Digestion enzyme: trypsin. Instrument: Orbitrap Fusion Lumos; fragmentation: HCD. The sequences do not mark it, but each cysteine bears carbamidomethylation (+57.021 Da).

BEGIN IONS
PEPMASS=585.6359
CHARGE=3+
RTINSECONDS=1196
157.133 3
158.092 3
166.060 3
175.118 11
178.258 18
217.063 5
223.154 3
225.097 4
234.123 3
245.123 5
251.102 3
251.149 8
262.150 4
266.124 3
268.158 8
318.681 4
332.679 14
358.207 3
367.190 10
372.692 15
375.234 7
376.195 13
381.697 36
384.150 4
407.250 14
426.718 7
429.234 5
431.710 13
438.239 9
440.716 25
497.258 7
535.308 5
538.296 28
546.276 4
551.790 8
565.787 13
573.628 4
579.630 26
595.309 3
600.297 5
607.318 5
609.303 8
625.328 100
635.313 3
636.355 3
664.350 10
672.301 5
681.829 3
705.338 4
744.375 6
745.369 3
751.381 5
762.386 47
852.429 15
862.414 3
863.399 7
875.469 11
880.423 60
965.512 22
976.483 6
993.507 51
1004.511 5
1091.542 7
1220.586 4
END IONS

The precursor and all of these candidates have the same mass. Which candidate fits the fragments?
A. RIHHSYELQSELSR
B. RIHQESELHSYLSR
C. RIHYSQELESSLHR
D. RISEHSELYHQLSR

(B)
Counting the matched b and y ions gives 4 for A, 26 for B, 2 for C and 4 for D.

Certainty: firm
Fragment matches: y(1)-NH3 at 158.092; y(1) at 175.118; internal IH-CO at 223.154; internal HS at 225.097; y(2)-NH3 at 245.123; internal SY at 251.102; internal IH at 251.149; y(2) at 262.150; internal HQ at 266.124; b(4)^2 at 268.158; b(5)^2 at 332.679; y(3)-NH3 at 358.207; b(6)-H2O^2 at 367.190; y(6)-H2O^2 at 372.692; y(3) at 375.234; b(6)^2 at 376.195; y(6)^2 at 381.697; b(3) at 407.250; y(7)-H2O^2 at 429.234; b(7)-H2O^2 at 431.710; y(7)^2 at 438.239; b(7)^2 at 440.716; b(8)^2 at 497.258; b(4) at 535.308; y(4) at 538.296; y(9)^2 at 546.276; b(9)^2 at 565.787; parent-H2O^3 at 579.630; b(10)-H2O^2 at 600.297; y(5)-H2O at 607.318; b(10)^2 at 609.303; y(5) at 625.328; a(5) at 636.355; b(5) at 664.350; b(11)-H2O^2 at 681.829; y(6)-H2O at 744.375; b(6) at 751.381; y(6) at 762.386; a(7) at 852.429; b(7)-H2O at 862.414; b(7)-NH3 at 863.399; y(7) at 875.469; b(7) at 880.423; a(8) at 965.512; b(8)-NH3 at 976.483; b(8) at 993.507; y(8) at 1004.511; y(9) at 1091.542; y(10) at 1220.586